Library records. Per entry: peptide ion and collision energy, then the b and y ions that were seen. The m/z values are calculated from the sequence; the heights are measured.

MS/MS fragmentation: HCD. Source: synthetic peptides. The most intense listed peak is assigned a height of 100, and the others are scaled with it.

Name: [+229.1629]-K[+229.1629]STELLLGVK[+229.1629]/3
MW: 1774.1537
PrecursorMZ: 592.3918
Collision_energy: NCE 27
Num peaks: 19
294.218 3 b1++
323.228 4 y4++
337.734 2 b2++
376.276 24 y1
379.771 1 y5++
388.258 6 b3++
452.779 27 b4++
475.344 14 y2
509.321 48 b5++
532.366 78 y3
565.863 100 b6++
622.405 100 b7++
645.450 30 y4
650.916 24 b8++
700.450 10 b9++
758.534 7 y5
871.618 3 y6
1017.634 1 b5
1130.719 1 b6

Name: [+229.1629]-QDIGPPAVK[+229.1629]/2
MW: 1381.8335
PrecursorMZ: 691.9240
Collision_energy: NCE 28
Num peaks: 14
358.229 27 b1
370.747 5 y5++
376.276 42 y1
473.256 100 b2
475.344 14 y2
546.381 4 y3
586.340 54 b3
643.361 47 b4
740.487 45 y5
797.508 61 y6
908.504 9 b7
910.592 33 y7
1007.572 12 b8
1025.619 14 y8

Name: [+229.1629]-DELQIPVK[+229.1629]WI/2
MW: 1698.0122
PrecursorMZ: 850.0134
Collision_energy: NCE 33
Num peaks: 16
345.197 16 b1
474.240 25 b2
587.324 19 b3
675.439 14 y3
691.426 56 b8++
715.382 62 b4
774.508 4 y4
784.466 34 b9++
828.466 63 b5
871.560 100 y5
925.519 3 b6
984.644 17 y6
1024.588 4 b7
1112.703 7 y7
1225.787 8 y8
1354.830 6 y9

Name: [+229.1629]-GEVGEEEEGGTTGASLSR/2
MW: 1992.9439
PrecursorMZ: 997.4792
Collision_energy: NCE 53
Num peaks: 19
175.119 43 y1
262.151 11 y2
287.192 61 b1
375.235 5 y3
416.234 100 b2
462.267 4 y4
515.303 26 b3
533.304 2 y5
572.324 26 b4
590.326 4 y6
691.373 2 y7
701.367 29 b5
830.409 17 b6
906.464 2 y10
959.452 9 b7
1035.506 1 y11
1088.495 2 b8
1145.516 2 b9
1202.537 2 b10

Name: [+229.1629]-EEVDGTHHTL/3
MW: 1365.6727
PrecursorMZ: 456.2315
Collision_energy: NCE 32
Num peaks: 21
132.102 7 y1
233.150 7 y2
254.137 3 y4++
304.661 3 y5++
333.172 9 y6++
359.213 22 b1
370.208 12 y3
390.685 3 y7++
488.255 100 b2
499.243 5 b7++
507.267 8 y4
567.773 7 b8++
587.324 24 b3
608.315 2 y5
618.296 6 b9++
665.337 8 y6
702.351 23 b4
759.372 7 b5
780.363 10 y7
860.420 6 b6
997.479 6 b7

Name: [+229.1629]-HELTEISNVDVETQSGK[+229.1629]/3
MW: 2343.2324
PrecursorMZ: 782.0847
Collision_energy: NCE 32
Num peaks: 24
305.182 10 b3++
355.705 14 b4++
367.229 22 b1
376.276 75 y1
420.227 59 b5++
433.297 70 y2
476.769 12 b6++
489.277 4 y7++
496.272 38 b2
520.329 72 y3
577.306 5 b8++
609.356 45 b3
648.388 30 y4
684.354 7 b10++
710.403 29 b4
749.435 39 y5
839.446 100 b5
878.478 23 y6
952.530 34 b6
977.547 10 y7
1039.562 12 b7
1092.573 12 y8
1153.605 15 b8
1367.700 11 b10

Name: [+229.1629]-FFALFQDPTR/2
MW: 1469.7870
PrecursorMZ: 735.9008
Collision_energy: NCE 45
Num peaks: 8
175.119 54 y1
276.167 4 y2
373.219 100 y3
377.239 33 b1
524.307 23 b2
595.344 25 b3
708.428 10 b4
855.497 1 b5

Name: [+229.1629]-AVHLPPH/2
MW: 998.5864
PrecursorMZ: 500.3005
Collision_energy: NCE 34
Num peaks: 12
156.077 46 y1
253.130 35 y2
301.207 9 b1
325.713 29 b4++
350.182 93 y3
374.239 17 b5++
400.276 31 b2
422.766 1 b6++
463.266 3 y4
537.335 100 b3
650.419 68 b4
747.471 3 b5

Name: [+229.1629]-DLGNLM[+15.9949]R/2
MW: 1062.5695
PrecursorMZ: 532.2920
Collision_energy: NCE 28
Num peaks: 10
175.119 100 y1
322.154 7 y2
345.197 98 b1
458.281 21 b2
515.303 21 b3
606.303 16 y5
629.346 73 b4
719.387 43 y6
742.430 76 b5
889.465 32 b6

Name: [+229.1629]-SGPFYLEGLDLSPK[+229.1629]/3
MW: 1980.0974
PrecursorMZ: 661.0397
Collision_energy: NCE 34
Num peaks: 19
237.168 9 y2++
280.684 2 y3++
317.202 2 b1
374.224 2 b2
376.276 22 y1
473.328 100 y2
560.361 48 y3
618.345 26 b4
673.445 15 y4
781.408 59 b5
788.472 19 y5
894.492 24 b6
901.556 2 y6
958.577 6 y7
1023.535 15 b7
1080.556 23 b8
1087.620 1 y8
1193.640 2 b9
1308.667 12 b10

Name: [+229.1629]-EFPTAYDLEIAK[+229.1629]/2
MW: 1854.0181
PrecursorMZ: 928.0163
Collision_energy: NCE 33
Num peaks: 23
359.213 100 b1
376.276 54 y1
447.313 52 y2
506.281 90 b2
560.397 40 y3
603.334 3 b3
689.440 21 y4
704.382 13 b4
748.914 3 y11++
775.419 22 b5
802.524 48 y5
917.551 25 y6
938.482 14 b6
1053.509 53 b7
1080.614 27 y7
1151.651 12 y8
1166.593 11 b8
1252.699 11 y9
1295.636 31 b9
1349.751 70 y10
1408.720 13 b10
1479.757 11 b11
1496.820 18 y11